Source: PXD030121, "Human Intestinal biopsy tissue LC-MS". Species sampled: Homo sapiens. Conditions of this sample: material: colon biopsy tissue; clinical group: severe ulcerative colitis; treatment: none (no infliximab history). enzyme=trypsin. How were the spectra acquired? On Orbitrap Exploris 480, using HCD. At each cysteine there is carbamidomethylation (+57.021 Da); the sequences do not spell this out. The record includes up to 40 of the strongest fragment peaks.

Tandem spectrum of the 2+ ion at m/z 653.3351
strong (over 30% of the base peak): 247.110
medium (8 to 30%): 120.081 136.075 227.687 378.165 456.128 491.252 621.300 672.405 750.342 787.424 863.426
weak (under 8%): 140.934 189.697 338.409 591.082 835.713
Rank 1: VDYIMQLPVPM
ID confidence: strong, 90%
Molecular formula: C60H96N12O16S2; Mass error: +3.7 ppm; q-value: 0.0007; Neutral mass: 1304.656 Da; Specificity: one end was not made by the enzyme
Peak identities:
Y immonium	136.075
y2	247.110
b3	378.165
b4	491.252
b6	750.342
b7	863.426